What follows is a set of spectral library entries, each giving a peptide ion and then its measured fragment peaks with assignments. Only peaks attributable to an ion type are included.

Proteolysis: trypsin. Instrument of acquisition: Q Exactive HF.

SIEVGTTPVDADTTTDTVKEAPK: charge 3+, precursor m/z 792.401
[
129.102 Th / 14 y1-18;
141.065 Th / 6 internal-GT-18;
147.113 Th / 7 y1;
159.076 Th / 4 internal-GT;
169.132 Th / 20 internal-PV-28;
173.128 Th / 100 a2;
183.112 Th / 7 b2-18;
197.128 Th / 10 internal-PV;
199.107 Th / 5 internal-TP;
201.123 Th / 59 b2;
211.110 Th / 5 internal-EV-18;
226.155 Th / 6 y2-18;
229.117 Th / 6 internal-EV;
244.166 Th / 25 y2;
286.140 Th / 5 internal-EVG;
312.156 Th / 24 b3-18;
315.206 Th / 6 y3;
330.164 Th / 27 b3;
498.217 Th / 6 internal-PVDAD;
572.341 Th / 13 y5;
772.460 Th / 6 y7;
1089.575 Th / 10 y10;
1190.609 Th / 6 y11;
1305.647 Th / 7 y12;
1491.718 Th / 6 y14;
1687.820 Th / 9 y16
]
Match confidence: 0.99

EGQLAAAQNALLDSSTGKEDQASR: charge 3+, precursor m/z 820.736
[
143.081 Th / 7 internal-AA;
157.134 Th / 10 internal-LA-28;
169.061 Th / 22 b2-18;
175.118 Th / 13 y1;
185.128 Th / 8 internal-LA;
186.087 Th / 50 internal-GQ;
187.071 Th / 7 b2;
200.103 Th / 12 internal-AQ;
214.117 Th / 7 internal-AAA;
242.150 Th / 8 internal-QL;
243.107 Th / 7 internal-QN;
262.152 Th / 11 y2;
287.136 Th / 8 a3;
297.119 Th / 100 b3-18;
299.171 Th / 19 internal-GQL;
314.144 Th / 13 internal-AQN;
315.130 Th / 48 b3;
385.183 Th / 17 internal-AAQN;
410.203 Th / 25 b4-18;
427.233 Th / 9 internal-QNAL;
428.216 Th / 9 b4;
461.249 Th / 37 y4;
481.240 Th / 12 b5-18;
499.254 Th / 6 b5;
552.276 Th / 8 b6-18;
705.312 Th / 12 y6;
890.428 Th / 11 y8;
991.479 Th / 6 y9;
1165.546 Th / 33 y11;
1280.574 Th / 34 y12;
1393.656 Th / 27 y13;
1506.724 Th / 16 y14;
1577.761 Th / 9 y15
]
Match confidence: 0.99